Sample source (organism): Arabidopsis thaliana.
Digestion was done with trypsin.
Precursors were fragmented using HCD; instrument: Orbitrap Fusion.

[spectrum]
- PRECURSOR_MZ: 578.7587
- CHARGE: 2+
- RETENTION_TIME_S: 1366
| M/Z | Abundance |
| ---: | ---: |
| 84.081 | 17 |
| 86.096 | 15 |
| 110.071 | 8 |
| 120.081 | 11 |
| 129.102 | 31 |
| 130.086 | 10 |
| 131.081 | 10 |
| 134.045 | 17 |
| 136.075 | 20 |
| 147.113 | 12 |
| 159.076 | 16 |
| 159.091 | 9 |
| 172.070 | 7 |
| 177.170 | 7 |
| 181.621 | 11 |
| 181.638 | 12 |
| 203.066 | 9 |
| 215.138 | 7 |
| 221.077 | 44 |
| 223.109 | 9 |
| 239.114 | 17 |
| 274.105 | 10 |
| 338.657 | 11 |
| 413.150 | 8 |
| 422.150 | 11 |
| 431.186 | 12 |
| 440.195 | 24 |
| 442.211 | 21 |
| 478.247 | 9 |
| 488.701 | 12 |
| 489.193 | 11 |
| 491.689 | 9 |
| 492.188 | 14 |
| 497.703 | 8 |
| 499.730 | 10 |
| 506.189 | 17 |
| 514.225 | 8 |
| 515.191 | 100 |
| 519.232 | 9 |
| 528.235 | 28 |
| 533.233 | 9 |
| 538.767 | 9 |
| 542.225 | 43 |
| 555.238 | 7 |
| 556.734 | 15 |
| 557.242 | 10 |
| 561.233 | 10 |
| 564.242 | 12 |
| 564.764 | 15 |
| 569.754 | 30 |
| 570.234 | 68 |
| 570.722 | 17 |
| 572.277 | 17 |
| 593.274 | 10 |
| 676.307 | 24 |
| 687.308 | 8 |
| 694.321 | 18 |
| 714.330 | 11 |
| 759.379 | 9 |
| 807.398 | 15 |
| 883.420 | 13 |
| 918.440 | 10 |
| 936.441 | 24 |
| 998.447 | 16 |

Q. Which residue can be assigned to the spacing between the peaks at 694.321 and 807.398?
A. Gap of 113.077 observed, consistent with residue mass 113.084 for leucine or isoleucine (L/I).

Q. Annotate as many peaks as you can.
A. y1 +D (134.045), y2 +S (221.077), b2 +HT (239.114), b6 (593.274), b7 +T (694.321), b8 +L (807.398), b9 +E (936.441), y2-H2O (203.066), b7-H2O (676.307), b7-H2O^2 (338.657), b9-H2O (918.440), precursor-H2O^2 (569.754), Imm-L/I (86.096), Imm-H (110.071)

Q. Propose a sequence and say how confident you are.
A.
* HTPEGATLESD: near certain

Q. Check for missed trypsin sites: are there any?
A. None were missed.

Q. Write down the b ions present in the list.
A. b2, b6, b7, b8 and b9.